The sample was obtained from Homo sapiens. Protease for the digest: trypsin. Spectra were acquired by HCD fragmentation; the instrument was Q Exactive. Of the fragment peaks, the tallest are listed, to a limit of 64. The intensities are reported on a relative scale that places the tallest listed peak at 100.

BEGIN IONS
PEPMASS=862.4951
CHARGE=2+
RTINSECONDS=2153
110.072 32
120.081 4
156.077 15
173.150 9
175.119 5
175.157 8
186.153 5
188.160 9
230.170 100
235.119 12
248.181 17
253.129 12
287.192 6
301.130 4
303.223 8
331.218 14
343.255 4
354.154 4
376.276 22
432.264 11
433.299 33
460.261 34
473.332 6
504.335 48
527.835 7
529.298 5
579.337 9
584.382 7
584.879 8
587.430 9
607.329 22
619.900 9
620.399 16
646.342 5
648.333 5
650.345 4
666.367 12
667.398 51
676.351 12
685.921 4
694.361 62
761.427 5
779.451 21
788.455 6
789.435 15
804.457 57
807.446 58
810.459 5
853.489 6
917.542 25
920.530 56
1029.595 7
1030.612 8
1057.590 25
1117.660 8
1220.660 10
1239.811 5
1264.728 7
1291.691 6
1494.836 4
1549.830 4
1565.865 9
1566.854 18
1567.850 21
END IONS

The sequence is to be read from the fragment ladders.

The 2+ precursor at m/z 862.4951 corresponds to a neutral mass of 1722.976 Da.

y ladder, starting at 19.018 for water plus a proton, read from the C-terminus:
y1 376.276: +357.258 = K(+229.16)
y2 433.299: +57.023 = G
y3 504.335: +71.036 = A
y4 667.398: +163.063 = Y
y5 804.457: +137.059 = H
y6 917.542: +113.085 = L/I
y8 1117.660: +200.118 = a gap (could be L/I + S, or T + V, in either order)
y9 1264.728: +147.068 = F
MH+ - last y ion: 459.25 = a gap (could be E + T, or M + V, after taking off the terminal +229.16, in either order)

b-ion ladder, read starting at the N-terminus, from a single proton (1.007):
b1 331.218: +330.211 = T with the terminal +229.16
b2 460.261: +129.043 = E
b3 607.329: +147.068 = F
b4 694.361: +87.032 = S
b5 807.446: +113.085 = L/I
b6 920.530: +113.084 = L/I
b7 1057.590: +137.060 = H
b8 1220.660: +163.070 = Y
b9 1291.691: +71.031 = A
The whole peptide (MH+ - H2O) lies 414.28 above the last b ion, matching a gap (could be G + K(+229.16), in either order)

Peptide matched to the spectrum: [TMT6plex]-TEFSIIHYAGK[TMT6plex], computed mass 1722.971 Da. The masses do not tell L from I, so that choice is not read from the ladders.

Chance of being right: 0.99
Peaks accounted for: [(110.072, "immonium H"), (120.081, "immonium F"), (230.170, "whole tag"), (301.130, "HY internal"), (303.223, "a1"), (331.218, "b1"), (376.276, "y1"), (432.264, "a2"), (433.299, "y2"), (460.261, "b2"), (504.335, "y3"), (529.298, "b7²⁺"), (579.337, "a3"), (607.329, "b3"), (646.342, "b9²⁺"), (666.367, "a4"), (667.398, "y4"), (676.351, "b4-H2O"), (694.361, "b4"), (779.451, "a5"), (789.435, "b5-H2O"), (804.457, "y5"), (807.446, "b5"), (853.489, "p-H2O²⁺"), (917.542, "y6"), (920.530, "b6"), (1029.595, "a7"), (1057.590, "b7"), (1117.660, "y8"), (1220.660, "b8"), (1264.728, "y9"), (1291.691, "b9")]